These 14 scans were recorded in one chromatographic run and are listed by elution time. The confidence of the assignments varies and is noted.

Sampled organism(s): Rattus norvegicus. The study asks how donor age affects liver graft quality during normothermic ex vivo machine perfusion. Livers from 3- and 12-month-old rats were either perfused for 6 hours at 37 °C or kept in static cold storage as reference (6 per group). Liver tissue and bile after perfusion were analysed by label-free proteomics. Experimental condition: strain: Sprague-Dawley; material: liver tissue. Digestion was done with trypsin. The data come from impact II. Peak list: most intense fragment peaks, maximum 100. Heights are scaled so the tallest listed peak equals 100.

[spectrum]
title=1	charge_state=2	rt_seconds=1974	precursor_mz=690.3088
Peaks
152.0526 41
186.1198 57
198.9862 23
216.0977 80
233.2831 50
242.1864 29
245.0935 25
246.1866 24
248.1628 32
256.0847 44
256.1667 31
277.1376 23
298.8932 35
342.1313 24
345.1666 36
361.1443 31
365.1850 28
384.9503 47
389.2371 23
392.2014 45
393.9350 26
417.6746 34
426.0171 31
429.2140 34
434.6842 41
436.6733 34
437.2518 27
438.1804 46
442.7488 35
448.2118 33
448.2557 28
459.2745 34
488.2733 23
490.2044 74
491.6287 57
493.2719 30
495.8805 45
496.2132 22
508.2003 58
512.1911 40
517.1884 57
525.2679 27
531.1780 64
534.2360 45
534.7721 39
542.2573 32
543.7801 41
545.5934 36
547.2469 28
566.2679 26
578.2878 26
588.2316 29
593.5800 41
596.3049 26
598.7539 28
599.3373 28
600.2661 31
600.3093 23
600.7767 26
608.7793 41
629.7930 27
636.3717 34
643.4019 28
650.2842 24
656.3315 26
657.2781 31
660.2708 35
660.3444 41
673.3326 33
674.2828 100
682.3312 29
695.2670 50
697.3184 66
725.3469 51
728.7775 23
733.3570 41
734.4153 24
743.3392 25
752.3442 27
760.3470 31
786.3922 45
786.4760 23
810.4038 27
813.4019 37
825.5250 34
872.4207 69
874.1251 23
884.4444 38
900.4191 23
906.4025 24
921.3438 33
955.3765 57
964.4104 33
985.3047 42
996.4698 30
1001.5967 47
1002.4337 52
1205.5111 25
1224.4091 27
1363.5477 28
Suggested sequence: YSQEFEAYNTK - moderate
Labelled peaks:
m/z 248.1628: y2 +TK
m/z 525.2679: y4 +YN
m/z 596.3049: y5 +A
m/z 725.3469: y6 +E
m/z 872.4207: y7 +F
m/z 608.7793: y10^2 +SQE
m/z 508.2003: b4
m/z 578.2878: y5-H2O
m/z 600.2661: y10-NH3^2

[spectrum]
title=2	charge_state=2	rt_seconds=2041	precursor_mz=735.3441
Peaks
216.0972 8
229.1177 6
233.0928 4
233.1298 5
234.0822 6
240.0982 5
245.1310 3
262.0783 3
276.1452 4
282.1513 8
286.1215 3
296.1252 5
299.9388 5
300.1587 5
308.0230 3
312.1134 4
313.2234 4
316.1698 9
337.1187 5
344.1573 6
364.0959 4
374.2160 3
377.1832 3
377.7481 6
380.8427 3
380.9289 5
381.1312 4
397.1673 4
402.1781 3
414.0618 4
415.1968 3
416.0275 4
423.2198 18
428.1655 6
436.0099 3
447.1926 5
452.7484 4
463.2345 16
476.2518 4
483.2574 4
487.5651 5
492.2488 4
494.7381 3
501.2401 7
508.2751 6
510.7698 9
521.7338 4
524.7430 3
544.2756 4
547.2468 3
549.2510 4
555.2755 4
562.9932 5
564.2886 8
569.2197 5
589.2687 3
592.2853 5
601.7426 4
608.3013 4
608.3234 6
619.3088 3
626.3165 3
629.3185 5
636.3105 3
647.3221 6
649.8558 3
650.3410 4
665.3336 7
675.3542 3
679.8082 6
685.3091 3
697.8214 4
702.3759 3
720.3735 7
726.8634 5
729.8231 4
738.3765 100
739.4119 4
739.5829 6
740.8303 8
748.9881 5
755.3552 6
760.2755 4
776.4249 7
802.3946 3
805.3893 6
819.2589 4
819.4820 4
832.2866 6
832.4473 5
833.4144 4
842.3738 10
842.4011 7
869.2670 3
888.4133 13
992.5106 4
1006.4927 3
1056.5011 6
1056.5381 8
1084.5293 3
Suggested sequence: EVNAVDSEHEKNV - weak
Labelled peaks:
m/z 626.3165: y5
m/z 755.3552: y6 +E
m/z 842.4011: y7 +S
m/z 1056.5011: y9 +VD
m/z 229.1177: b2 +EV
m/z 608.3234: y5-H2O
m/z 555.2755: y10-H2O^2
m/z 397.1673: b4-NH3

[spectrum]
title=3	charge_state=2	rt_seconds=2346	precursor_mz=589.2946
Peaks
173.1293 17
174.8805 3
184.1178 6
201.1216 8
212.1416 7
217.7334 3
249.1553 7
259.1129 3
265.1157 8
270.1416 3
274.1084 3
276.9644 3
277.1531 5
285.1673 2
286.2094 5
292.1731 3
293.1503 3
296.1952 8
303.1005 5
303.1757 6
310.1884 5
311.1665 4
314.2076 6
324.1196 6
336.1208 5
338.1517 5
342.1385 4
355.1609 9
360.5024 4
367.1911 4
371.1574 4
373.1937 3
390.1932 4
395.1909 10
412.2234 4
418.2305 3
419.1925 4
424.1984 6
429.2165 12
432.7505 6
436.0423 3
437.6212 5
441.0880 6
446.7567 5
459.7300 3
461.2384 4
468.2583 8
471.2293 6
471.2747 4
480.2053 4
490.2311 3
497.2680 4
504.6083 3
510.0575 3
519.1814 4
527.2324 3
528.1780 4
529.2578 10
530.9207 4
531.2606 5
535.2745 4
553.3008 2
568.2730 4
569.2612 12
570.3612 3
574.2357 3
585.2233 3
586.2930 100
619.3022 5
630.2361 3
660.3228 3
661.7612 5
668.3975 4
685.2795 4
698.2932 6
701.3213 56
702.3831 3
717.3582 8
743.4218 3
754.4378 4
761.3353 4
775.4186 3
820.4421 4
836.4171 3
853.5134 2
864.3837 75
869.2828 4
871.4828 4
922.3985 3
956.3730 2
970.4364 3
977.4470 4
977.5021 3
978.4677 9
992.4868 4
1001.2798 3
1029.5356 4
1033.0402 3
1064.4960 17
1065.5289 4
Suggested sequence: LSIYDGPEQR - very strong
Labelled peaks:
m/z 303.1757: y2 +QR
m/z 586.2930: y5 +GPE
m/z 701.3213: y6 +D
m/z 864.3837: y7 +Y
m/z 1064.4960: y9 +SI
m/z 201.1216: b2 +LS
m/z 314.2076: b3 +I
m/z 285.1673: y2-H2O
m/z 568.2730: y5-H2O
m/z 569.2612: y5-NH3
m/z 296.1952: b3-H2O
m/z 173.1293: a2
m/z 286.2094: a3
m/z 277.1531: internal-IY
m/z 336.1208: internal-YDG
m/z 355.1609: internal-PEQ

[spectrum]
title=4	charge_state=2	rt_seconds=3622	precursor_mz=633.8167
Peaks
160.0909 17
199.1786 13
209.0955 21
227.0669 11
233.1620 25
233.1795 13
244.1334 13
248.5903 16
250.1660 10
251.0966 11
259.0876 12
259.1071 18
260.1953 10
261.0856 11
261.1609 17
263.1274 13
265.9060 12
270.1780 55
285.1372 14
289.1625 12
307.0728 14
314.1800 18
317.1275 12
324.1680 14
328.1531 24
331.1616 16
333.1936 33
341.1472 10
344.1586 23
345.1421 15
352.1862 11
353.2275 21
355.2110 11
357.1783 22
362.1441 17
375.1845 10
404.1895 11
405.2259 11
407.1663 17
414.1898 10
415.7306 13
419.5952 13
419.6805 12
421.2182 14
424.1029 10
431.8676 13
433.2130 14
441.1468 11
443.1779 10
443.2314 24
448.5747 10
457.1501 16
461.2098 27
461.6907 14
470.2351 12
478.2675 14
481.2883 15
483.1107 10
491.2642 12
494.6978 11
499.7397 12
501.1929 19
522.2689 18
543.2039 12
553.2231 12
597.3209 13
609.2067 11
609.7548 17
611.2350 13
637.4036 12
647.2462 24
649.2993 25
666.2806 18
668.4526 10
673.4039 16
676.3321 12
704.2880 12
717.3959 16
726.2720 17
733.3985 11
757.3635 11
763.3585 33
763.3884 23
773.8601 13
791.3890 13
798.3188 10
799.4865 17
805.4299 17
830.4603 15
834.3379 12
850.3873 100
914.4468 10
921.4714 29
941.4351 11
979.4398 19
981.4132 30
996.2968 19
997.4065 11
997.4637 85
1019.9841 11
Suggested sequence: GVIFSNGMQWK - weak
Labelled peaks:
m/z 333.1936: y2 +WK
m/z 763.3585: y6
m/z 850.3873: y7 +S
m/z 997.4637: y8 +F
m/z 270.1780: b3 +GVI
m/z 979.4398: y8-H2O

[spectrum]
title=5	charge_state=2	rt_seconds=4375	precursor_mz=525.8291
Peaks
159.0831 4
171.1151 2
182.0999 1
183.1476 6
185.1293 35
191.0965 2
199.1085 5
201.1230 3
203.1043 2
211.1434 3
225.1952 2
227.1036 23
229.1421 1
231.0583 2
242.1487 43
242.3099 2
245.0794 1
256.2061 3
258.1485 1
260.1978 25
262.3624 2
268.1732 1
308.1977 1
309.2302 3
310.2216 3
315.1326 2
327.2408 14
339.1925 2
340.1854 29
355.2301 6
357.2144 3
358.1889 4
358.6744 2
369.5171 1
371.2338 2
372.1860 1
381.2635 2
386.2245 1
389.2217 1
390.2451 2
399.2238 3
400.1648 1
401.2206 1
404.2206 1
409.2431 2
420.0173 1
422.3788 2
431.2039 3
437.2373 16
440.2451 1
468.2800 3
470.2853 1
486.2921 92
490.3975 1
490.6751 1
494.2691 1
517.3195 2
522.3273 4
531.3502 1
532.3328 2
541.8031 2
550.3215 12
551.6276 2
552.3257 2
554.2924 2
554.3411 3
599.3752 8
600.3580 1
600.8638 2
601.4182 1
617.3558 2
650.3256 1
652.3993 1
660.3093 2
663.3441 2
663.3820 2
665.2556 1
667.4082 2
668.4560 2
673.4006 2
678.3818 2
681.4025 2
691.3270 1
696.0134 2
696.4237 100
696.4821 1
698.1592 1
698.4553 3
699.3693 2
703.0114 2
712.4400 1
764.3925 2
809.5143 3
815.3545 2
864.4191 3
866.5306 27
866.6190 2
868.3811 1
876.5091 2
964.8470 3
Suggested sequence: ALGIPLPEIK - very strong
Labelled peaks:
m/z 260.1978: y2 +IK
m/z 486.2921: y4 +PE
m/z 599.3752: y5 +L
m/z 696.4237: y6 +P
m/z 809.5143: y7 +I
m/z 866.5306: y8 +G
m/z 185.1293: b2 +AL
m/z 242.1487: b3 +G
m/z 355.2301: b4 +I
m/z 371.2338: y3-H2O
m/z 468.2800: y4-H2O
m/z 327.2408: a4
m/z 517.3195: precursor-NH3^2
m/z 183.1476: internal-IP-CO
m/z 199.1085: internal-PE-CO
m/z 211.1434: internal-IP
m/z 227.1036: internal-PE
m/z 308.1977: internal-PLP
m/z 340.1854: internal-LPE
m/z 437.2373: internal-PLPE
m/z 550.3215: internal-PLPEI

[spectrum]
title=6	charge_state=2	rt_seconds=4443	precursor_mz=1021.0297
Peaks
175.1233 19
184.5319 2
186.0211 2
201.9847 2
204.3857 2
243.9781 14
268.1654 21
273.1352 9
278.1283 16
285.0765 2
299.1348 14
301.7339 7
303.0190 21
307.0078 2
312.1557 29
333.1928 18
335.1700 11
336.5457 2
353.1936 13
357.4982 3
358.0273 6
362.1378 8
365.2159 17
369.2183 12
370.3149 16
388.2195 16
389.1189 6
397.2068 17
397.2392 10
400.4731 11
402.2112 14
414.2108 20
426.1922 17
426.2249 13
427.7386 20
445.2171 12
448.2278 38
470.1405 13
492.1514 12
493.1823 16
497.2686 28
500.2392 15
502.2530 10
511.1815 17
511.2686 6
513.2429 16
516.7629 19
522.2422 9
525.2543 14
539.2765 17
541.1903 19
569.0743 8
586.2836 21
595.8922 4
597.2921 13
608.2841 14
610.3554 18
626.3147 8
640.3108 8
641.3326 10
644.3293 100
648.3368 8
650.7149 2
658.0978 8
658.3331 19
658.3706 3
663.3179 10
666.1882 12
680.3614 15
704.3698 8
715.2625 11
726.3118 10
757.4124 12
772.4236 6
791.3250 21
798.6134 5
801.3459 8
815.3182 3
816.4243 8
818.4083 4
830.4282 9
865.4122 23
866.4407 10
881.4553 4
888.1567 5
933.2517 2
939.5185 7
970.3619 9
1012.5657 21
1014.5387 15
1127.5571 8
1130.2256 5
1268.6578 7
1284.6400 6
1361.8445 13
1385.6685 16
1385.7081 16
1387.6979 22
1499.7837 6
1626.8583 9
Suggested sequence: VDSLQLTASNPVATPVDWK - weak
Labelled peaks:
m/z 333.1928: y2 +WK
m/z 448.2278: y3 +D
m/z 644.3293: y5 +PV
m/z 816.4243: y7 +AT
m/z 1012.5657: y9 +PV
m/z 1284.6400: y12 +ASN
m/z 1385.7081: y13 +T
m/z 1626.8583: y15 +QL
m/z 757.4124: b7
m/z 397.2068: b4-H2O

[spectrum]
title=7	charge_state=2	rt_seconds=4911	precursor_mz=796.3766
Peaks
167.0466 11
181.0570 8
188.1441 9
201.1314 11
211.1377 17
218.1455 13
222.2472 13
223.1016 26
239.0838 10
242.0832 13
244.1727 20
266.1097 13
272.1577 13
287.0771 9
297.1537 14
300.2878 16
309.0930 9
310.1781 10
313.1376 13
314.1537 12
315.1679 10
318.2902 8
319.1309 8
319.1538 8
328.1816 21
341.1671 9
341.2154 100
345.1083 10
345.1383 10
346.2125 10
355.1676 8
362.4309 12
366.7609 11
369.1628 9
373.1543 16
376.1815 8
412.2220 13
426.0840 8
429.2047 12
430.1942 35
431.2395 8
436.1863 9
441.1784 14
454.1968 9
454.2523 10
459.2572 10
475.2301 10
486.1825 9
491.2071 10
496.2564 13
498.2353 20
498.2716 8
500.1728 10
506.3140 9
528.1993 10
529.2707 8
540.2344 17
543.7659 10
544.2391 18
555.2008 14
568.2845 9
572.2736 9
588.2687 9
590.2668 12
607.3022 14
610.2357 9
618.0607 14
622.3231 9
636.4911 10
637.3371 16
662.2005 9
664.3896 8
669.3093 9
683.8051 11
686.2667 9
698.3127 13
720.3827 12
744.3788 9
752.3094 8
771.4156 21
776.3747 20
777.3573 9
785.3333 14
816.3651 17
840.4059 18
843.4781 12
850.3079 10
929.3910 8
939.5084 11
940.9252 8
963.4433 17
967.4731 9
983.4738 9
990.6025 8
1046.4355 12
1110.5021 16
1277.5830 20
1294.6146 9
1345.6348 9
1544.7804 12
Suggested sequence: unassigned

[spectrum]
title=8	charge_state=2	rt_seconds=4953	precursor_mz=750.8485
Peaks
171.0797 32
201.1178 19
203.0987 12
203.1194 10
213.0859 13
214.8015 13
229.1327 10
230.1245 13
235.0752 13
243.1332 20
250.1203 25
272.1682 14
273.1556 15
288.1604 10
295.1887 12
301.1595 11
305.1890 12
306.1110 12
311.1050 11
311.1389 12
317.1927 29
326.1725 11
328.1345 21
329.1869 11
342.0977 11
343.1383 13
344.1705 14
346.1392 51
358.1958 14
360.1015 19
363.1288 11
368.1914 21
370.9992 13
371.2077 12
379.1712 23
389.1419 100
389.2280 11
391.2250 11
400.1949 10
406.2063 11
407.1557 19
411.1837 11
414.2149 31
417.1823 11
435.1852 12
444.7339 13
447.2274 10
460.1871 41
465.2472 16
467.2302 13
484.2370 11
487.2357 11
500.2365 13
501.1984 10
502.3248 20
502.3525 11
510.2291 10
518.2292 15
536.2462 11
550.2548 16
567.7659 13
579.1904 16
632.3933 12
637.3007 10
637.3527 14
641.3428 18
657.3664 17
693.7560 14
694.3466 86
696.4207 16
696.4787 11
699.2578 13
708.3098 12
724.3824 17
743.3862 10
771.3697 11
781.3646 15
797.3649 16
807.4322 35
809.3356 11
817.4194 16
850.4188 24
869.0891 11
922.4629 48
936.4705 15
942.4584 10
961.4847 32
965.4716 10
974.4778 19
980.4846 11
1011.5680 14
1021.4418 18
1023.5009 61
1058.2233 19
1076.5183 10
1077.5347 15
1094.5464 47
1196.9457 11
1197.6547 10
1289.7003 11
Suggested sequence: (carb)-DFTATDLTEFAAR - strong
Labelled peaks:
m/z 317.1927: y3 +AAR
m/z 694.3466: y6 +TEF
m/z 807.4322: y7 +L
m/z 922.4629: y8 +D
m/z 1023.5009: y9 +T
m/z 1094.5464: y10 +A
m/z 306.1110: b2 +(carb)-DF
m/z 407.1557: b3 +T
m/z 229.1327: y2-NH3
m/z 447.2274: y4-NH3
m/z 1077.5347: y10-NH3
m/z 389.1419: b3-H2O
m/z 460.1871: b4-H2O

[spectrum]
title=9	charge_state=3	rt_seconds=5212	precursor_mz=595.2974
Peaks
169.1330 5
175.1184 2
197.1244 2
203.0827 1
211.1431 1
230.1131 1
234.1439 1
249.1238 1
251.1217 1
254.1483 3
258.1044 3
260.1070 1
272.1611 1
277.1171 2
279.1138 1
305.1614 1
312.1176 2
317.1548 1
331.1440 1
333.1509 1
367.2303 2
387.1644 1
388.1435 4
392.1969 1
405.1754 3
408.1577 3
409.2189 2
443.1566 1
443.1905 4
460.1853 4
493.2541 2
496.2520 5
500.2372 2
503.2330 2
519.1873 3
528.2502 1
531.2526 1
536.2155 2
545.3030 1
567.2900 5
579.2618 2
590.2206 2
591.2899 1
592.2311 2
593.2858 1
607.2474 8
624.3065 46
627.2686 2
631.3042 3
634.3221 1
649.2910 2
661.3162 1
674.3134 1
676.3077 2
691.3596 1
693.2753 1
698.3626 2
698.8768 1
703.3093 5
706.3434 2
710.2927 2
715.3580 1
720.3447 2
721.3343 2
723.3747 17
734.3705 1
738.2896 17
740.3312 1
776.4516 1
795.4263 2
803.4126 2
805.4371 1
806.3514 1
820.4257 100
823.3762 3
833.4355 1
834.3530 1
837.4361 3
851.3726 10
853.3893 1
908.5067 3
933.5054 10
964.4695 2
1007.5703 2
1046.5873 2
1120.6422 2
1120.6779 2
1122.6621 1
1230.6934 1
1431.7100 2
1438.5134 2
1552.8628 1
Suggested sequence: AMQEFMILPVGASSFR - very strong
Labelled peaks:
m/z 175.1184: y1 +R
m/z 409.2189: y3 +SF
m/z 496.2520: y4 +S
m/z 567.2900: y5 +A
m/z 624.3065: y6 +G
m/z 723.3747: y7 +V
m/z 820.4257: y8 +P
m/z 933.5054: y9 +L
m/z 1046.5873: y10 +I
m/z 203.0827: b2 +AM
m/z 331.1440: b3 +Q
m/z 460.1853: b4 +E
m/z 607.2474: b5 +F
m/z 738.2896: b6 +M
m/z 851.3726: b7 +I
m/z 964.4695: b8 +L
m/z 305.1614: y2-NH3
m/z 392.1969: y3-NH3
m/z 706.3434: y7-NH3
m/z 803.4126: y8-NH3
m/z 443.1566: b4-NH3
m/z 590.2206: b5-NH3
m/z 834.3530: b7-NH3
m/z 710.2927: a6
m/z 823.3762: a7
m/z 211.1431: internal-LP
m/z 249.1238: internal-EF-CO
m/z 251.1217: internal-FM-CO
m/z 254.1483: internal-PVG
m/z 260.1070: internal-MQ
m/z 277.1171: internal-EF
m/z 279.1138: internal-FM
m/z 367.2303: internal-LPVG
m/z 387.1644: internal-QEF-H2O
m/z 405.1754: internal-QEF
m/z 408.1577: internal-EFM
m/z 536.2155: internal-MQEF

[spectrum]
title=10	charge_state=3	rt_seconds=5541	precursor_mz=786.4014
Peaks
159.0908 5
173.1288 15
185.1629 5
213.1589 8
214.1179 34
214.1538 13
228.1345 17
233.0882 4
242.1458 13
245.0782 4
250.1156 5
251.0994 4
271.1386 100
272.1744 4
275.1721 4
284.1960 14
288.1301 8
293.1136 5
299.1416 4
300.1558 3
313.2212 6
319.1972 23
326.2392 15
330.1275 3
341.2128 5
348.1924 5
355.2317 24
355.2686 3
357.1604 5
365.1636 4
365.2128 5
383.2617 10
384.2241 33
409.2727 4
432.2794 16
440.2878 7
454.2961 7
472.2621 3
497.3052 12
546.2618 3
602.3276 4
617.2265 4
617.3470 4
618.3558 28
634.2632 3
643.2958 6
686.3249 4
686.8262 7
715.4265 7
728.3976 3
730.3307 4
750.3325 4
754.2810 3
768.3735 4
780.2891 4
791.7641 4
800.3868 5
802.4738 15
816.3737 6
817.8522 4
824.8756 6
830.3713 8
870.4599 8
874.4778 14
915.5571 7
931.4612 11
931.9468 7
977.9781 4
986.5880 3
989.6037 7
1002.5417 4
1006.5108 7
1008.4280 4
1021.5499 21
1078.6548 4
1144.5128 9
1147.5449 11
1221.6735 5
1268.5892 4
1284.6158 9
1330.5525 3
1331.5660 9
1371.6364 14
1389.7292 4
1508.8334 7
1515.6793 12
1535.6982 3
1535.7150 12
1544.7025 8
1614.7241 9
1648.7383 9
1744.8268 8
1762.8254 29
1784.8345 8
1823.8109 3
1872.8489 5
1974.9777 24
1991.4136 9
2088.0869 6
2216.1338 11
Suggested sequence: (carb)-VAGLLVLNYSHDYNHWLATK - strong
Labelled peaks:
m/z 319.1972: y3 +ATK
m/z 432.2794: y4 +L
m/z 618.3558: y5 +W
m/z 1147.5449: y9
m/z 1284.6158: y10 +H
m/z 1371.6364: y11 +S
m/z 686.3249: y11^2
m/z 1648.7383: y13 +NY
m/z 824.8756: y13^2
m/z 214.1179: b2 +(carb)-VA
m/z 271.1386: b3 +G
m/z 384.2241: b4 +L
m/z 497.3052: b5 +L
m/z 284.1960: internal-GLL
m/z 326.2392: internal-LLV
m/z 355.2317: internal-AGLL
m/z 383.2617: internal-GLLV
m/z 440.2878: internal-LVLN
m/z 159.0908: immonium W
m/z 686.8262: y11^2+i

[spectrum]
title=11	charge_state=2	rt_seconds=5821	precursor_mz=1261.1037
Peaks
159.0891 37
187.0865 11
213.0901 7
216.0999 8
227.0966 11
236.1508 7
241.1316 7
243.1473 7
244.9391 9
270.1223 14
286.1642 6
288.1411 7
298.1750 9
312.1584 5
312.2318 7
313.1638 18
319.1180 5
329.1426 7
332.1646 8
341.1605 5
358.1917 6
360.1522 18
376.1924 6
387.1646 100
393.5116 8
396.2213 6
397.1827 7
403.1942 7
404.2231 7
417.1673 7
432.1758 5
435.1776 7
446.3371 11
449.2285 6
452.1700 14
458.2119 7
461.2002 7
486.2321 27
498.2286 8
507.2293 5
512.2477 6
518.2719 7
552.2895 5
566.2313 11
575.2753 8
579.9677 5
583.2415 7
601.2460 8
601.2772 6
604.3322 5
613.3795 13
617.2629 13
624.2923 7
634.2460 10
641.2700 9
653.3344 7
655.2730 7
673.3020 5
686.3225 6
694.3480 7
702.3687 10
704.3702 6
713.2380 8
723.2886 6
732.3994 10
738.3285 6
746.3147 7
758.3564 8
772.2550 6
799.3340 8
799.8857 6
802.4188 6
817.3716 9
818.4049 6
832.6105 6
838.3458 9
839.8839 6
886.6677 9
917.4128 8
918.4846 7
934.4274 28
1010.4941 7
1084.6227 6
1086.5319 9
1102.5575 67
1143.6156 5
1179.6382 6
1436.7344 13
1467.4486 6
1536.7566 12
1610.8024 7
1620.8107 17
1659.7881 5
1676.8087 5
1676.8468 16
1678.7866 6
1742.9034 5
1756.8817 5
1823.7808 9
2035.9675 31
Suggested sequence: AEWVPDFGPSSFVPSWGATVTGAR - strong
Labelled peaks:
m/z 404.2231: y4
m/z 604.3322: y6 +TV
m/z 732.3994: y8 +GA
m/z 918.4846: y9 +W
m/z 1102.5575: y11 +PS
m/z 1676.8468: y17
m/z 2035.9675: y20 +PDF
m/z 387.1646: b3 +AEW
m/z 486.2321: b4 +V
m/z 1659.7881: y17-NH3
m/z 329.1426: internal-GPSS
m/z 360.1522: internal-PDF
m/z 498.2286: internal-WVPD
m/z 512.2477: internal-EWVP
m/z 159.0891: immonium W

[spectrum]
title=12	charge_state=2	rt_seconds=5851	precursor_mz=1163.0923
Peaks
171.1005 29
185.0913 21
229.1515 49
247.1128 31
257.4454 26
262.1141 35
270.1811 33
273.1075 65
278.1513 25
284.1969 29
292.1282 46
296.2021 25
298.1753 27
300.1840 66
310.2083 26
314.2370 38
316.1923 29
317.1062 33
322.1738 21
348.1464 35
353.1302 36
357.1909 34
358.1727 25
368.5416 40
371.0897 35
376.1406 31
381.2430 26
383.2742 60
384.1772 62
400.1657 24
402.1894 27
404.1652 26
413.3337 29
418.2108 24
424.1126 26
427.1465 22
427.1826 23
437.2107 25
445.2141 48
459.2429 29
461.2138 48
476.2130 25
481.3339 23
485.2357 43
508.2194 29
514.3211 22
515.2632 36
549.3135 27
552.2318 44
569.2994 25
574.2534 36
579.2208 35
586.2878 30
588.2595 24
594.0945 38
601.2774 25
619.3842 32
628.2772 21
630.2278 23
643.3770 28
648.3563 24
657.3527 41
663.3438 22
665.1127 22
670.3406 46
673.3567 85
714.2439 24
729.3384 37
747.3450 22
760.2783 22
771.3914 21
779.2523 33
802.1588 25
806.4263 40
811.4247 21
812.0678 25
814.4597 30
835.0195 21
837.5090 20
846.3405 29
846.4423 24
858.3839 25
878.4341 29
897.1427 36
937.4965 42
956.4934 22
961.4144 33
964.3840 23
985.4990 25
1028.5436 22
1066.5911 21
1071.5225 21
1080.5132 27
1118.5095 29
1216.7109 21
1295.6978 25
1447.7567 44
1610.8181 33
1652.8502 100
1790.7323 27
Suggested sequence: NWTLLSYPGAGHLIEPPYSPL - weak
Labelled peaks:
m/z 229.1515: y2 +PL
m/z 316.1923: y3 +S
m/z 673.3567: y6 +PPY
m/z 1447.7567: y14
m/z 1610.8181: y15 +Y
m/z 515.2632: b4
m/z 878.4341: b7 +LSY
m/z 1652.8502: b15
m/z 298.1753: y3-H2O

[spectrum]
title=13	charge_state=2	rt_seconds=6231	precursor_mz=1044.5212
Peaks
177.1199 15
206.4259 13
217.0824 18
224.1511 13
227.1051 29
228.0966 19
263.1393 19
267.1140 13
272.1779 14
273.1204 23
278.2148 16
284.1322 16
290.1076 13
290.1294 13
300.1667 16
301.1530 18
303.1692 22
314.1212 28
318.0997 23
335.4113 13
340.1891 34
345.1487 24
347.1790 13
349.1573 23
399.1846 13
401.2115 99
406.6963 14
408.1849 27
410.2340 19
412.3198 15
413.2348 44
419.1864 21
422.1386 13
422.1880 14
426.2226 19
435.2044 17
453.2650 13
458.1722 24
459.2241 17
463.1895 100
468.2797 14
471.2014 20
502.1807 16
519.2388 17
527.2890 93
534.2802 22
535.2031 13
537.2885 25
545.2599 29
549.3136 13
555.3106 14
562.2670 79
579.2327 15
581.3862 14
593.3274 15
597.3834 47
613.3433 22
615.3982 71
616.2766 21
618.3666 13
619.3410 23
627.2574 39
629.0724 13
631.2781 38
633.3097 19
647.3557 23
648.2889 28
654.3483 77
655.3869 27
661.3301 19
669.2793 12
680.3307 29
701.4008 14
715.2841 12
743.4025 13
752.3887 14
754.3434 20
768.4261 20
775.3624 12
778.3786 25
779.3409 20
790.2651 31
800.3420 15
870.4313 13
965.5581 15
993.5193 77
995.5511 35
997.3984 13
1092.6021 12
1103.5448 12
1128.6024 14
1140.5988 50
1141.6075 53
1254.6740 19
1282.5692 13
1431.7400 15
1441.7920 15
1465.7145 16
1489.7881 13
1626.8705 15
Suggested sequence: (carb)-FSANVSWLFPELPGVPER - weak
Labelled peaks:
m/z 401.2115: y3 +PER
m/z 654.3483: y6 +PGV
m/z 993.5193: y9 +PEL
m/z 1140.5988: y10 +F
m/z 349.1573: b3 +(carb)-FSA
m/z 463.1895: b4 +N
m/z 562.2670: b5 +V
m/z 631.2781: b6-H2O
m/z 593.3274: internal-PELPGV
m/z 1141.6075: y10+i

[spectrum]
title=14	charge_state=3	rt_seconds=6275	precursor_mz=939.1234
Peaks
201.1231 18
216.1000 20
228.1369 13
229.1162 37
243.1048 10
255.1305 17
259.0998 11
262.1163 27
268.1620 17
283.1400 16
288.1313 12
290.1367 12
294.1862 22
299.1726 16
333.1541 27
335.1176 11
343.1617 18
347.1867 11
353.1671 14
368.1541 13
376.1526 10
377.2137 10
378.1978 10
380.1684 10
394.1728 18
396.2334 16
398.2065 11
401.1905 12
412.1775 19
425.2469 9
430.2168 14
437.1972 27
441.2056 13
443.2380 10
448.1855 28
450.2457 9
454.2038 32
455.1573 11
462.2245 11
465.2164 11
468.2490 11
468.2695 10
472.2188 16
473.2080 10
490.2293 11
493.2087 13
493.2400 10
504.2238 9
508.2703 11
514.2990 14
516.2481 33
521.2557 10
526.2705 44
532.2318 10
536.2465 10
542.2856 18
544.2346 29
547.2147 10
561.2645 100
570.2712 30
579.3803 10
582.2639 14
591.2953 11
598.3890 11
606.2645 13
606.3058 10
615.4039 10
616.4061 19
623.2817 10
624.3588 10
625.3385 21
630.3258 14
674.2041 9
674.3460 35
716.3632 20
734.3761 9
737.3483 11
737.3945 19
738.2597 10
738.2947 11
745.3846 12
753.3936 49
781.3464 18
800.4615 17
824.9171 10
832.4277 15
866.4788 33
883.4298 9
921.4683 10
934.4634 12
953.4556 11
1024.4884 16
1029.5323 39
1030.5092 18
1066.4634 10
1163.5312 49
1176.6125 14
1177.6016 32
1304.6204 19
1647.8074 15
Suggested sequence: DLFNAIASGNYPSWTFYIQVMTFK as its M+2 isotope - strong; else DLFNAIASGN(deam)YPSWTFYIQVMTFK as its M+1 isotope - very weak
Either deamidation, or the instrument picked a heavier isotope.
Labelled peaks, taking the likeliest candidate:
m/z 294.1862: y2 +FK
m/z 526.2705: y4 +MT
m/z 625.3385: y5 +V
m/z 753.3936: y6 +Q
m/z 866.4788: y7 +I
m/z 1029.5323: y8 +Y
m/z 1176.6125: y9 +F
m/z 1647.8074: y13
m/z 229.1162: b2 +DL
m/z 490.2293: b4 +FN
m/z 561.2645: b5 +A
m/z 674.3460: b6 +I
m/z 745.3846: b7 +A
m/z 832.4277: b8 +S
m/z 377.2137: y3-H2O
m/z 378.1978: y3-NH3
m/z 630.3258: y10-H2O^2
m/z 472.2188: b4-H2O
m/z 473.2080: b4-NH3
m/z 544.2346: b5-NH3
m/z 201.1231: a2
m/z 299.1726: internal-NAI
m/z 333.1541: internal-FNA